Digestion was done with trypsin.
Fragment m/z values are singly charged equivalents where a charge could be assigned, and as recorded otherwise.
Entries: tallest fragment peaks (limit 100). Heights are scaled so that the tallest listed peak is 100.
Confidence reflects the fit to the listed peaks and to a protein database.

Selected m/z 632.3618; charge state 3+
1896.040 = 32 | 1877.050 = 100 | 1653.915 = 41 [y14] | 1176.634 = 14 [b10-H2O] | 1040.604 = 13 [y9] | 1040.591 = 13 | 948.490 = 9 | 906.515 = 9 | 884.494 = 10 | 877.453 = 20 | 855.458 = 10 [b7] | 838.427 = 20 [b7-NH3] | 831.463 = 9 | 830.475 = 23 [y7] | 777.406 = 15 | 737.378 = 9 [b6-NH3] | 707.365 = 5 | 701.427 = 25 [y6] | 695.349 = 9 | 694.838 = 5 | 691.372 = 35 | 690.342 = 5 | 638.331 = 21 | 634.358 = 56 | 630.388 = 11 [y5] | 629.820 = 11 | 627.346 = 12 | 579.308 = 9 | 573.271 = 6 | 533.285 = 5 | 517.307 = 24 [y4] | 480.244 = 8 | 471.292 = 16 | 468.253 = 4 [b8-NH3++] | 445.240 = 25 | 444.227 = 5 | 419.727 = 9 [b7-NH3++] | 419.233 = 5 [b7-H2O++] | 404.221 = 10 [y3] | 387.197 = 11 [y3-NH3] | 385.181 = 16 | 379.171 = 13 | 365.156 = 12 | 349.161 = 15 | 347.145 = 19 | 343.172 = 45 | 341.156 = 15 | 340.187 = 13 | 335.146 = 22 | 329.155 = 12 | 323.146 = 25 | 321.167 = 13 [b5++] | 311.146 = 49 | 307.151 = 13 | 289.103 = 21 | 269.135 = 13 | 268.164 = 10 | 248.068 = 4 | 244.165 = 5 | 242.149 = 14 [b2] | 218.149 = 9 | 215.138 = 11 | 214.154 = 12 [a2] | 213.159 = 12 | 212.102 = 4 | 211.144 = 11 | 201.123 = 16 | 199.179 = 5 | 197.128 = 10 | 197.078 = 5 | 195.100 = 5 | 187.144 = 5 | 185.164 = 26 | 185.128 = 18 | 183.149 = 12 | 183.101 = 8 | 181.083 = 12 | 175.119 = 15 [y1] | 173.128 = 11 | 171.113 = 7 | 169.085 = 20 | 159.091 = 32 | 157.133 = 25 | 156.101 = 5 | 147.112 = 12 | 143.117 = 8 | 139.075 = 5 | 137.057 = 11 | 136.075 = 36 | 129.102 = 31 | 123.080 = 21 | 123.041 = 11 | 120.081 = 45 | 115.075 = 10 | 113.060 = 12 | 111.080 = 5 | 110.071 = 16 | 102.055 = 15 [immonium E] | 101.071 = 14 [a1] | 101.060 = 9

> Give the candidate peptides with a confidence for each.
{"QLQDRLTPLEALLQTR": "very strong"}

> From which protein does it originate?
Dual E2 ubiquitin-conjugating enzyme/E3 ubiquitin-protein ligase BIRC6 (Birc6, O88738, Mus musculus), residues 1485 to 1500.